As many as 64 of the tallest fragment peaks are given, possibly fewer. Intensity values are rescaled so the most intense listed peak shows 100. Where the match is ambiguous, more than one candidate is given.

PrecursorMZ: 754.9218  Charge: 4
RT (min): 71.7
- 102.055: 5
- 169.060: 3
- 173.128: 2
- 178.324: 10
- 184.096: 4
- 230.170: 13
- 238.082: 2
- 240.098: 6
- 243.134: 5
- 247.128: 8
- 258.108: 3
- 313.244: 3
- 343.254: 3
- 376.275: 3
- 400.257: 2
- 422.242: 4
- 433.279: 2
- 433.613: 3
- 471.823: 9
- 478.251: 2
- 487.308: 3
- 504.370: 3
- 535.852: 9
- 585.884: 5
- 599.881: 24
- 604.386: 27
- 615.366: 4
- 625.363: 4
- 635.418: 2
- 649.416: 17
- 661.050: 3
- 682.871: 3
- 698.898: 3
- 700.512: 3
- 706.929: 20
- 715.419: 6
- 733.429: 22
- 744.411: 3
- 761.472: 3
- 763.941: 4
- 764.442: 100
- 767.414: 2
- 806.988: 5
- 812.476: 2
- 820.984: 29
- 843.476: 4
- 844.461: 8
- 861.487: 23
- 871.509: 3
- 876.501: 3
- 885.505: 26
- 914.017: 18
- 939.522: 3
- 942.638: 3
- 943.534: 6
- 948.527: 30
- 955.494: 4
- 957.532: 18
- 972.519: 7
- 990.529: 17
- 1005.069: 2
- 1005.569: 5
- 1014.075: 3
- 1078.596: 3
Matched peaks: 764.442 -> b(9)++, 948.527 -> b(13)-H2O++, 820.984 -> b(10)++, 604.386 -> y(2), 885.505 -> b(11)++, 599.881 -> b(6)++, 861.487 -> y(4), 733.429 -> y(3), 706.929 -> b(8)++, 914.017 -> b(12)++, 957.532 -> b(13)++, 649.416 -> b(7)++, 990.529 -> y(5), 230.170 -> tag ion, 535.852 -> b(5)++, 471.823 -> b(4)++, 844.461 -> y(4)-NH3, 972.519 -> y(5)-H2O, 715.419 -> y(3)-H2O, 240.098 -> int EQ-H2O, 243.134 -> int LE, 102.055 -> Imm-E, 1005.569 -> b(14)-NH3++, 843.476 -> y(4)-H2O, 422.242 -> y(4)-H2O++, 376.275 -> y(1), 876.501 -> b(11)-H2O++, 1078.596 -> b(15)++, 942.638 -> b(4), 1014.075 -> b(14)++, 258.108 -> int EQ, 700.512 -> b(2), 343.254 -> b(1), 812.476 -> b(10)-NH3++, 1005.069 -> b(14)-H2O++
Shortlist: {"(tmt)-IK(tmt)LEQQVDDLEGSLEQEK(succ)K(tmt)": 0.90}
PTMs: a TMT 6/10/11-plex tag on the N-terminus, a TMT 6/10/11-plex tag on K2, succinylation on K18 and a TMT 6/10/11-plex tag on K19
Calculated mass: 3015.6584 Da
Explained intensity: 82%
Backbone bonds with an ion: 17 of 18
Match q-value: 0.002
Measured neutral mass: 3015.658 Da
Order not shown by the fragments: L3-E4

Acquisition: This one is from Mus musculus. Sample conditions: strain: C57BL/6J; material: quadriceps muscle; extract: TiO2 phosphopeptide enrichment (acetyl-lysine flow-through); sex: male; mixed groups: young, aged, aged + Corylin, pooled reference. Cleavage enzyme: trypsin. Spectra were acquired on Orbitrap Fusion Lumos.